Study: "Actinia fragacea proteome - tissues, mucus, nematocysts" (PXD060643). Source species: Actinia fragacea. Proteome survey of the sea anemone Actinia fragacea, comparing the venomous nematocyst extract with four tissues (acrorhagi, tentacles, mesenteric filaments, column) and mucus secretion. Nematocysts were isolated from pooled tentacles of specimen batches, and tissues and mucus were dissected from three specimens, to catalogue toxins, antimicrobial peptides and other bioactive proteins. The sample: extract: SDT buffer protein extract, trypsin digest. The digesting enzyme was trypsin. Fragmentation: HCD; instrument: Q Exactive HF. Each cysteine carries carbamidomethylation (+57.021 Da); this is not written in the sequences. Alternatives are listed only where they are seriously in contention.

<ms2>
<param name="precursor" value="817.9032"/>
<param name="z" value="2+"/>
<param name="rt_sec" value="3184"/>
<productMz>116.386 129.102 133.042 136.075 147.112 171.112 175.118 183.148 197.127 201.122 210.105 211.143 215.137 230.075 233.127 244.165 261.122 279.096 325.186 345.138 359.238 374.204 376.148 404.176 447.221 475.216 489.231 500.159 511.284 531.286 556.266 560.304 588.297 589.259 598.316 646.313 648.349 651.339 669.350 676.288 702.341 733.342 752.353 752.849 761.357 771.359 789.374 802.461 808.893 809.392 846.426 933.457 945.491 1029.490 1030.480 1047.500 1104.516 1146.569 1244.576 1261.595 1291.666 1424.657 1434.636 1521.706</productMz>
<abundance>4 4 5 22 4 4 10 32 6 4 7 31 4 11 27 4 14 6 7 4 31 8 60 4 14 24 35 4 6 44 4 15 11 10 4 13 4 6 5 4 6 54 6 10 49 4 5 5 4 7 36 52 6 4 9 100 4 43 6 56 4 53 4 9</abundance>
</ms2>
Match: LPYDVNSLSDGDLAR [0.99]
Modified residues: none; Calculated mass: 1633.7948 Da; Precursor error: -1.8 ppm; Cleavages seen: 12 of 14
Fragment ions:
136.075: imm. Y
175.118: y1
183.148: a2
201.122: int. SL
211.143: b2
233.127: int. PY-CO
261.122: int. PY
279.096: int. YD
359.238: y3
374.204: b3
376.148: int. PYD
475.216: int. PYDV
489.231: b4
531.286: y5
560.304: a5
588.297: b5
589.259: int. PYDVN
646.313: y6
676.288: int. PYDVNS
702.341: b6
733.342: y7
752.353: y14-H2O^2
752.849: y14-NH3^2
761.357: y14^2
771.359: b7-H2O
789.374: b7
808.893: p-H2O^2
809.392: p-NH3^2
846.426: y8
933.457: y9
1029.490: y10-H2O
1030.480: y10-NH3
1047.500: y10
1104.516: b10
1146.569: y11
1244.576: y12-NH3
1261.595: y12
1424.657: y13
1521.706: y14